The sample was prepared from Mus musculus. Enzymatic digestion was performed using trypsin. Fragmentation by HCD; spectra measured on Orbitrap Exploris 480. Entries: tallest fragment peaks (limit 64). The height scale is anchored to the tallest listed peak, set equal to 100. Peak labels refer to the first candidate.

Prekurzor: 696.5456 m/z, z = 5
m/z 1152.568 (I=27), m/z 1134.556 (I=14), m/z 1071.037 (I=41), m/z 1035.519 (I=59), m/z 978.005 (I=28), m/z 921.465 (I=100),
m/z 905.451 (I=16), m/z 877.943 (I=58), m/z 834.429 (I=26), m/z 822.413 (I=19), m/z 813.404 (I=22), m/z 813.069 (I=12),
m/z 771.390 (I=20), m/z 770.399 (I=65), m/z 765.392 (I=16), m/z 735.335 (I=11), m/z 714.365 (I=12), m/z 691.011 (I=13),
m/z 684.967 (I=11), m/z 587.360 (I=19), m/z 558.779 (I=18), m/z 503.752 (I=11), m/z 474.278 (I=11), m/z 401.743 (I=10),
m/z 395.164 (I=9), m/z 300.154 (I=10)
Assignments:
| m/z | ion |
|---|---|
| 300.15 | int. ADL |
| 474.28 | y4 |
| 503.75 | b10-H2O++ |
| 587.36 | y5 |
| 714.37 | y18+++ |
| 765.39 | b7 |
| 770.40 | y12++ |
| 822.41 | b8 |
| 834.43 | y13++ |
| 877.94 | y14++ |
| 905.45 | y23+++ |
| 921.47 | y15++ |
| 978.01 | y16++ |
| 1035.52 | y17++ |
| 1071.04 | y18++ |
| 1134.56 | b11-H2O |
| 1152.57 | b11 |
Putative IDs:
* AVTLHDQGTTQWADLSSQFYLREEDIGKNR, 90%
Mods: none; Formula: C151H232N44O51; Error: +0.1 ppm; Protein's organism: Mus musculus; Measured neutral mass: 3477.692 Da; Residues whose order the peaks leave open: A1-Q7, T9-Q11, F19-D25, G27-R30